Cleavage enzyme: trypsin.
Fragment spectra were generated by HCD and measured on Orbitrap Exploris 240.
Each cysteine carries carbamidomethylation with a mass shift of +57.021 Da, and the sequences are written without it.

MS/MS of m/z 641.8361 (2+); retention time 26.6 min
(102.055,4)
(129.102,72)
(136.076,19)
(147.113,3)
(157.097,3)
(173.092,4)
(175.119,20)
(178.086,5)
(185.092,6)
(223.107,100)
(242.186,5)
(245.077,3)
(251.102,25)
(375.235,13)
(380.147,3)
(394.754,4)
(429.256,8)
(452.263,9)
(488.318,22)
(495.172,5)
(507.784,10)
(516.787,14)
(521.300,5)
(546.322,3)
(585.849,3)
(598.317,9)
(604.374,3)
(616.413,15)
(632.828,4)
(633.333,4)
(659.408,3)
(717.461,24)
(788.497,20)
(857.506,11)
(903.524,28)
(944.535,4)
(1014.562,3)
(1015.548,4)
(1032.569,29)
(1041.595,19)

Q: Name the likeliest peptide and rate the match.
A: SYEDATKITVR
Probability correct: 0.99

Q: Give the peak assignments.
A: 175.119: y1, 375.235: y3, 488.318: y4, 616.413: y5, 717.461: y6, 788.497: y7, 394.754: y7^2+, 903.524: y8, 452.263: y8^2+, 1032.569: y9, 516.787: y9^2+, 598.317: y10^2+, 251.102: b2, 380.147: b3, 495.172: b4, 1014.562: y9-18, 1015.548: y9-17, 507.784: y9-18^2+, 223.107: a2, 632.828: parent-18^2+, 173.092: AT internal, 242.186: KI internal, 245.077: ED internal, 102.055: E immonium, 136.076: Y immonium, 633.333: parent-18^2+ isotope

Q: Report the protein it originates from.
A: Replication protein A 70 kDa DNA-binding subunit (RPA1, P27694), residues 325 to 335.